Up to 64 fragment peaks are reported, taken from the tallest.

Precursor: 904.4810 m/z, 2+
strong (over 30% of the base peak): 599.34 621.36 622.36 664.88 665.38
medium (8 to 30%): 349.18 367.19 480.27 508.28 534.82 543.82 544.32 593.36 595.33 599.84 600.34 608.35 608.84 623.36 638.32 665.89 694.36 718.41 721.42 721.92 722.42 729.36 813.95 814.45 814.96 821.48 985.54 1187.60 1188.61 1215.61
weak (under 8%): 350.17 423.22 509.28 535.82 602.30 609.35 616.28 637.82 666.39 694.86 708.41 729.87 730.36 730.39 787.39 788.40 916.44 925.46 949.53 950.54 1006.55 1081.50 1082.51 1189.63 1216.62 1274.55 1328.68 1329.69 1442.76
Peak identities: 349.18 -> y3-H2O | 367.19 -> y3 | 480.27 -> y4 | 508.28 -> b4 | 509.28 -> b4 13C | 543.82 -> b10²⁺ | 593.36 -> y5 | 599.34 -> b11-H2O²⁺ | 608.35 -> b11²⁺ | 621.36 -> b5 | 622.36 -> b5 13C | 664.88 -> b12²⁺ | 718.41 -> b6 | 721.42 -> b13²⁺ | 722.42 -> y6 | 787.39 -> a7 | 813.95 -> b15²⁺ | 985.54 -> b9 | 1187.60 -> y11 | 1188.61 -> y11 13C | 1215.61 -> b11 | 1216.62 -> b11 13C | 1328.68 -> b12 | 1329.69 -> b12 13C
First choice: (ac)-SHIQIPPGLTELLQGY
Posterior probability: 0.99
Precursor mass error: -2.3 ppm
Share of listed intensity explained: 57%
Backbone bonds with an ion: 9 of 15
Neutral mass: 1806.947 Da
Residues whose order the peaks leave open: S1-Q4, P7-L9, Q14-G15

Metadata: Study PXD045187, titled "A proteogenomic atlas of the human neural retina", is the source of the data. The analysed material came from Homo sapiens. Proteogenomic atlas of the healthy human neural retina, combining long-read RNA sequencing, whole-genome sequencing and shotgun proteomics to find novel transcript and protein isoforms. Neural retina from three donors without visual impairment was digested with several proteases to maximise coverage and searched against a custom database of predicted novel open reading frames. Recorded for this sample: material: neural retina; clinical group: healthy (no visual impairment). The proteins underwent chymotrypsin digestion. Analysis was carried out on timsTOF Pro 2. Fragment tolerance: 0.5 m/z.